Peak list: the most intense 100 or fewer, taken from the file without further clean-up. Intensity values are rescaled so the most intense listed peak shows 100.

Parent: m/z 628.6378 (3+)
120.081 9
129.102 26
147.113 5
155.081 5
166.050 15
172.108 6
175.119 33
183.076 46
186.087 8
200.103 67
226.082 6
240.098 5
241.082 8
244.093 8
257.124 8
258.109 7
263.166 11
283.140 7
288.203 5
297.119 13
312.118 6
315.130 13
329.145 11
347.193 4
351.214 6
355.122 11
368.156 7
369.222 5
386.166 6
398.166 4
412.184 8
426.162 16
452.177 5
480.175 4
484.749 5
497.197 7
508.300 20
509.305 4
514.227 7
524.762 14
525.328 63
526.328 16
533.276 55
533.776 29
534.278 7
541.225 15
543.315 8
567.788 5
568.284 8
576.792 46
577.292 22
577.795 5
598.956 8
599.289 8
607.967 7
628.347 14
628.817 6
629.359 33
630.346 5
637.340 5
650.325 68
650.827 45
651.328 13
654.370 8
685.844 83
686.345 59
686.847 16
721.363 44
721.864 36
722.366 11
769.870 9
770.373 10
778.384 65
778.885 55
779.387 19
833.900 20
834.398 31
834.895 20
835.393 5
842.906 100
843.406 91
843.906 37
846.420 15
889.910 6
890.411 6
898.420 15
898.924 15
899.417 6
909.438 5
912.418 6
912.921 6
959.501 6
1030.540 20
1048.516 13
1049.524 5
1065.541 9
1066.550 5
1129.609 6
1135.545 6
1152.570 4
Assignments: 175.119 y1 | 525.328 y4 | 263.166 y4++ | 654.370 y5 | 484.749 y8++ | 1065.541 y9 | 533.276 y9++ | 1152.570 y10 | 576.792 y10++ | 650.325 y11++ | 685.844 y12++ | 721.363 y13++ | 778.384 y14++ | 842.906 y15++ | 200.103 b2 | 329.145 b3 | 514.227 b5 | 508.300 y4-NH3 | 637.340 y5-NH3 | 1048.516 y9-NH3 | 524.762 y9-NH3++ | 1135.545 y10-NH3 | 567.788 y10-H2O++ | 568.284 y10-NH3++ | 769.870 y14-NH3++ | 833.900 y15-H2O++ | 834.398 y15-NH3++ | 183.076 b2-NH3 | 312.118 b3-NH3 | 426.162 b4-NH3 | 497.197 b5-NH3 | 172.108 a2 | 155.081 internal PG | 186.087 internal NA | 226.082 internal EN-H2O | 240.098 internal QE-H2O | 244.093 internal EN | 257.124 internal NAA | 258.109 internal QE | 283.140 internal PGQ | 297.119 internal ENA-H2O | 315.130 internal ENA | 351.214 internal PPR | 386.166 internal ENAA | 412.184 internal PGQE | 541.225 internal PGQEE | 120.081 F immonium | 509.305 y4-NH3 M+1 | 526.328 y4 M+1 | 533.776 y9++ M+1 | 534.278 y9++ M+2 | 577.292 y10++ M+1 | 577.795 y10++ M+2 | 650.827 y11++ M+1 | 651.328 y11++ M+2 | 686.345 y12++ M+1 | 686.847 y12++ M+2 | 721.864 y13++ M+1 | 722.366 y13++ M+2 | 770.373 y14-NH3++ M+1 | 778.885 y14++ M+1 | 779.387 y14++ M+2 | 834.895 y15-NH3++ M+1 | 835.393 y15-NH3++ M+2 | 843.406 y15++ M+1 | 843.906 y15++ M+2 | 1049.524 y9-NH3 M+1 | 1066.550 y9 M+1
Assignment: AQENAAFSPGQEEPPRR
Confidence: 99%
Theoretical neutral mass: 1882.8922 Da; Precursor mass error: -0.3 ppm; Share of listed intensity explained: 84%; Stretches of unproven order: A1-Q2, G10-E12, P14-R16

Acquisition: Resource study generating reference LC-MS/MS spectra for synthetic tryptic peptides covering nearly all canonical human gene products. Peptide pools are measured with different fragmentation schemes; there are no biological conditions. Sample conditions: run type: standard. Precursors were fragmented using HCD. Origin: chemical peptide synthesis.